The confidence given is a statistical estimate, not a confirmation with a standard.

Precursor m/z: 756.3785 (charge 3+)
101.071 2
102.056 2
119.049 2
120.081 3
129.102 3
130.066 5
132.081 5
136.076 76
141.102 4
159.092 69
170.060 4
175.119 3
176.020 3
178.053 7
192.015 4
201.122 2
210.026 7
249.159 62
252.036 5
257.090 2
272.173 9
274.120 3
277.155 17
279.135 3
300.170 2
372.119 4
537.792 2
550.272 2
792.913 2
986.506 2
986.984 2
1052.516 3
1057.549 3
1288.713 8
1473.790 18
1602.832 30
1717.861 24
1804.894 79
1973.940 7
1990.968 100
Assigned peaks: 175.119 = y1 +R; 272.173 = y2 +P; 537.792 = y9²⁺; 1288.713 = y11 +TI; 1473.790 = y13 +GQ; 1602.832 = y14 +E; 1717.861 = y15 +D; 1804.894 = y16 +S; 1990.968 = y17 +W; 277.155 = b2 +YL; 550.272 = b4 +WS; 986.506 = y8-NH3; 1057.549 = y9-NH3; 792.913 = y14-H2O²⁺; 1973.940 = y17-NH3; 986.984 = y17-H2O²⁺; 249.159 = a2; 274.120 = int. WS; 300.170 = int. LW; 101.071 = imm Q; 102.056 = imm E; 136.076 = imm Y; 159.092 = imm W
Match: YLWSDEGQTIAANNYLRPR [99%]
Modifications: none
Error: +0.3 ppm
Explained intensity: 89%
Bond coverage: 9 of 18
Precursor neutral mass: 2266.114 Da
Residues the ladder does not order: Y1-L2, G7-Q8, T9-I10, A11-R17

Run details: Proteins were cut into peptides with trypsin. The spectra were recorded on Orbitrap Fusion. The peak lists were processed by MaxQuant, which moves fragments of known charge to their 1+ m/z.